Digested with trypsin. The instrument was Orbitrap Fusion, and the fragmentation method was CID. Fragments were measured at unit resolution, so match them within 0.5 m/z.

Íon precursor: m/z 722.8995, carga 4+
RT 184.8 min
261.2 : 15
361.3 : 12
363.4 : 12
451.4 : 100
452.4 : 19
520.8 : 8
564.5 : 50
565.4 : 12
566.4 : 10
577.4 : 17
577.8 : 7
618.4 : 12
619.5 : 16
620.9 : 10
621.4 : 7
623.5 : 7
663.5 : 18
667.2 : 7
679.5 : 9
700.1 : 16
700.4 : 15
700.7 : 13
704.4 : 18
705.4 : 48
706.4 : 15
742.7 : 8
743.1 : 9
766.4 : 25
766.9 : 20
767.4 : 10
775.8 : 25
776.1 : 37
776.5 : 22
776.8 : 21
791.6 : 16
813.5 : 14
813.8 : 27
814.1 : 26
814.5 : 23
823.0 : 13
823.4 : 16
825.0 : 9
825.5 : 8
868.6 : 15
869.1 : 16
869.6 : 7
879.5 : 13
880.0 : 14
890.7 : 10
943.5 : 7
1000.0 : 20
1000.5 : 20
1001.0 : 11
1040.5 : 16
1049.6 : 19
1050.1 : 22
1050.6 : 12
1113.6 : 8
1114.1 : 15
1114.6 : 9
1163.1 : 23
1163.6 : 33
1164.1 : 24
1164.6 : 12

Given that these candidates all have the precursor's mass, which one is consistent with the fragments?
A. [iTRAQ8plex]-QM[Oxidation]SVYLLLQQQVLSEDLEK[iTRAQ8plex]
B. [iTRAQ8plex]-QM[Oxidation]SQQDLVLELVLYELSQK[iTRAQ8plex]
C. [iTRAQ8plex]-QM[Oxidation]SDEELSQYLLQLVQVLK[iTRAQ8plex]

C.

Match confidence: 99%
Fragment ions: y(1) at 451.4, y(2) at 564.5, y(3) at 663.5, y(4) at 791.6, y(5) at 890.7, y(9)++ at 679.5, y(11)++ at 825.0, y(12)++ at 868.6, b(3) at 667.2, b(6) at 1040.5, b(6)++ at 520.8, b(10)++ at 766.4, b(11)++ at 823.0, b(12)++ at 879.5, b(13)++ at 943.5, b(14)++ at 1000.0, b(15)++ at 1049.6, b(16)++ at 1113.6, b(17)++ at 1163.1, b(11)-H2O++ at 814.1, y(1) iso1 at 452.4, y(2) iso1 at 565.4